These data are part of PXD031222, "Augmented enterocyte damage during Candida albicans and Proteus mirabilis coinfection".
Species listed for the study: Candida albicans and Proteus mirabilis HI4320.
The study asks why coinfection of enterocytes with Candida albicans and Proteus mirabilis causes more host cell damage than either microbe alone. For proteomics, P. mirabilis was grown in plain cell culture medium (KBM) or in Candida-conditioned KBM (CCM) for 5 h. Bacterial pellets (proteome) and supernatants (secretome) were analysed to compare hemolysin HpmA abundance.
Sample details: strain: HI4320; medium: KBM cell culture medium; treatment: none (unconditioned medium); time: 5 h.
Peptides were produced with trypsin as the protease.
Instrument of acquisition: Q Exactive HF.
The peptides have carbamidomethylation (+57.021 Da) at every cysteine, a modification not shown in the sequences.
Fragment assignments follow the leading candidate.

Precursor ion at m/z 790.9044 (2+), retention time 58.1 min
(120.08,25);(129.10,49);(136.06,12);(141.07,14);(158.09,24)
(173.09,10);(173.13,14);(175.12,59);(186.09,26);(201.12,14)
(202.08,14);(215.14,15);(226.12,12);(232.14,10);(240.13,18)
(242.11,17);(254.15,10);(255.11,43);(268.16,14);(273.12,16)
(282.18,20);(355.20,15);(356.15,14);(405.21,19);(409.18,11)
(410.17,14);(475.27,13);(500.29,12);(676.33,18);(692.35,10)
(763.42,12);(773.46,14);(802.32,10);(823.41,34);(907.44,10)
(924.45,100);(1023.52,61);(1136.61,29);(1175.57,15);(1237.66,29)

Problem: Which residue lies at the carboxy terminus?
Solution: Arginine [R].

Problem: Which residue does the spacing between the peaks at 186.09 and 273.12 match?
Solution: The peaks are 87.03 apart, matching serine (S) with residue mass 87.03.

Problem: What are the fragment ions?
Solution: y1 +R = 175.12 | y2 +G = 232.14 | y6 = 676.33 | y7 +F = 823.41 | y8 +T = 924.45 | y9 +V = 1023.52 | y10 +L = 1136.61 | y11 +T = 1237.66 | b2 +AN = 186.09 | b3 +S = 273.12 | b3-18 = 255.11 | a2 = 158.09 | int AT = 173.09 | int VT-28 = 173.13 | int VT = 201.12 | int NS = 202.08 | int TL = 215.14 | Imm-F = 120.08

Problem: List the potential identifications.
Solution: ANSATLVTFNTQTGR
Posterior probability: 99%

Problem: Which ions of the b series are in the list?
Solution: b2 and b3.